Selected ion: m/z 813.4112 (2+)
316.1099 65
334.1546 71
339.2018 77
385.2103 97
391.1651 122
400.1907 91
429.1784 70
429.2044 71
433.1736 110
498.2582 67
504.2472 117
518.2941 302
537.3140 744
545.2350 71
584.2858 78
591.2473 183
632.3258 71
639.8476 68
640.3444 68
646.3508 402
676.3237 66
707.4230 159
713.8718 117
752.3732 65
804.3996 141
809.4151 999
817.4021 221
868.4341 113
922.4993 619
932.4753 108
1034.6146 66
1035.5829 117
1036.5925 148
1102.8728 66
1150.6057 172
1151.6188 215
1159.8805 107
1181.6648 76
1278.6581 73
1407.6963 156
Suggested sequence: AEFQDLLYQTIER (almost certain)
Modifications: none
Molecular formula: C73H112N18O24
Precursor mass error: -1.1 ppm
Protein: Flagellar basal-body rod protein FlgG (flgG, Q06172)
Residues: 38-50
Measured neutral mass: 1624.808 Da
Residues whose order the peaks leave open: A1-F3, T10-R13
Marked peaks:
mz,ion
809.4151,y6
922.4993,y7
646.3508,y5
518.2941,y4
817.4021,b7
1151.6188,y9 isotope
591.2473,b5
1150.6057,y9
1036.5925,y8 isotope
804.3996,parent-H2O++
504.2472,int. FQDL
1035.5829,y8
1278.6581,y10
640.3444,y10++ isotope
639.8476,y10++

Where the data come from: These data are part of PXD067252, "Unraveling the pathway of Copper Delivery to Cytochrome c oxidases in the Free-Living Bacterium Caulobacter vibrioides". The sample derives from Caulobacter vibrioides NA1000. Conditions of this sample: strain: NA1000; material: whole cells. Proteins were subjected to digestion with trypsin. The instrument was timsTOF Pro.